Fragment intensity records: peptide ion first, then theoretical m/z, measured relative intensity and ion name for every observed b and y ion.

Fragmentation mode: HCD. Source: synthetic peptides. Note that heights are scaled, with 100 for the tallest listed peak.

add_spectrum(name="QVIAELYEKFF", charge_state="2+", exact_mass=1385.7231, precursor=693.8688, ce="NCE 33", peak_list={166.086: (26, "y1"), 228.134: (100, "b2"), 313.155: (49, "y2"), 341.218: (26, "b3"), 412.255: (8, "b4"), 441.250: (62, "y3"), 541.298: (13, "b5"), 570.292: (25, "y4"), 654.382: (11, "b6"), 733.356: (26, "y5"), 846.440: (16, "y6"), 946.488: (5, "b8"), 975.482: (12, "y7"), 1046.519: (24, "y8"), 1159.603: (26, "y9")})

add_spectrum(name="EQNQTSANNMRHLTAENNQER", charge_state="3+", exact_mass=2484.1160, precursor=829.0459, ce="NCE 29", peak_list={175.119: (11, "y1"), 258.108: (20, "b2"), 372.151: (7, "b3"), 432.220: (2, "y3"), 500.210: (4, "b4"), 546.263: (3, "y4"), 606.292: (5, "y10++"), 660.306: (12, "y5"), 684.342: (9, "y11++"), 706.310: (5, "b12++"), 749.863: (11, "y12++"), 762.852: (6, "b13++"), 789.349: (8, "y6"), 806.884: (12, "y13++"), 813.376: (2, "b14++"), 860.386: (17, "y7"), 863.906: (23, "y14++"), 899.424: (40, "y15++"), 942.940: (91, "y16++"), 961.433: (48, "y8"), 993.464: (100, "y17++"), 1057.493: (32, "y18++"), 1074.517: (12, "y9"), 1114.515: (80, "y19++"), 1211.576: (8, "y10")})

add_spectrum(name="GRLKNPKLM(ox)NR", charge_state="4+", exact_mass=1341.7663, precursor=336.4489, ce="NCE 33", peak_list={175.119: (27, "y1"), 214.130: (100, "b2"), 258.815: (4, "y6+++"), 285.180: (10, "b5++"), 289.162: (27, "y2"), 327.214: (19, "b3"), 339.192: (21, "y5++"), 387.718: (54, "y6++"), 397.753: (4, "b7++"), 436.197: (20, "y3"), 454.295: (3, "b8++"), 455.309: (54, "b4"), 549.281: (56, "y4"), 569.352: (12, "b5"), 677.376: (29, "y5"), 774.429: (4, "y6")})

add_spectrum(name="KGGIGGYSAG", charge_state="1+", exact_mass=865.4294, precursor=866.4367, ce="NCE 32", peak_list={234.108: (10, "y3"), 243.145: (17, "b3"), 356.229: (77, "b4"), 397.172: (7, "y4"), 413.251: (31, "b5"), 470.272: (54, "b6"), 511.215: (9, "y6"), 624.299: (7, "y7"), 633.336: (100, "b7"), 681.320: (14, "y8"), 720.367: (55, "b8"), 738.342: (23, "y9"), 791.405: (65, "b9")})

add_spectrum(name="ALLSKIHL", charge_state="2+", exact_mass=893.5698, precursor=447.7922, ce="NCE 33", peak_list={132.102: (3, "y1"), 185.128: (54, "b2"), 269.161: (100, "y2"), 298.213: (5, "b3"), 299.190: (4, "y5++"), 355.732: (27, "y6++"), 382.245: (23, "y3"), 385.245: (2, "b4"), 412.274: (12, "y7++"), 510.340: (15, "y4"), 597.372: (94, "y5"), 626.424: (3, "b6"), 710.456: (86, "y6"), 763.482: (5, "b7"), 823.540: (3, "y7")})

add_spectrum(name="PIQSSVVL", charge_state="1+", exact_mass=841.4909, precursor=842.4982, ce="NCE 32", peak_list={211.144: (29, "b2"), 231.170: (5, "y2"), 339.203: (100, "b3"), 426.235: (39, "b4"), 513.267: (31, "b5"), 612.335: (27, "b6"), 711.404: (21, "b7")})